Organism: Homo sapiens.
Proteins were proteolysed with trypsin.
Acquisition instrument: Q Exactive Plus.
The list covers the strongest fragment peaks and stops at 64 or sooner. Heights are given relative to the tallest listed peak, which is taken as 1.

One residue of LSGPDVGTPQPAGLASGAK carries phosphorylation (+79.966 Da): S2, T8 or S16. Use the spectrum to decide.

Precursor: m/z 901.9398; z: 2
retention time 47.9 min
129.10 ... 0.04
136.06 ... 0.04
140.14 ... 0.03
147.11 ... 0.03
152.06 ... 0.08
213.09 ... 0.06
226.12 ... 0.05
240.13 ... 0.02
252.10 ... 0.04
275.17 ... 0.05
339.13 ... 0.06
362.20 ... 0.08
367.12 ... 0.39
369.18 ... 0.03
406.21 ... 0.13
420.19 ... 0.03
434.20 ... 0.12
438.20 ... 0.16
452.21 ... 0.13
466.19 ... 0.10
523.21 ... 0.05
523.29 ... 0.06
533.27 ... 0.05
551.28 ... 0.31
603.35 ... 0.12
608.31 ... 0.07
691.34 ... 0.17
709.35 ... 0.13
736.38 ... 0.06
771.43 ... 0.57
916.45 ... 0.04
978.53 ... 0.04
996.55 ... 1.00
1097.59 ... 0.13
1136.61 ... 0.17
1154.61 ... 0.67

Putting the modification on S2 matches y12 at 1097.59 and y13 at 1154.61; putting it on T8 does not. The evidence from y9 at 771.43, y11 at 996.55 and y13 at 1154.61 fits S2 and not S16. The modification resides on S2; written in full, LS[Phospho]GPDVGTPQPAGLASGAK.

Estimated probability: 0.99
Explained peaks: {"129.10": "y1-H2O", "147.11": "y1", "213.09": "int PD", "226.12": "int PQ", "240.13": "b3-H3PO4", "275.17": "y3", "362.20": "y4", "369.18": "int GPDV", "452.21": "b5-H3PO4", "551.28": "b6-H3PO4", "603.35": "y7", "608.31": "b7-H3PO4", "709.35": "b8-H3PO4", "771.43": "y9", "996.55": "y11", "1097.59": "y12", "1136.61": "y13-H2O", "1154.61": "y13"}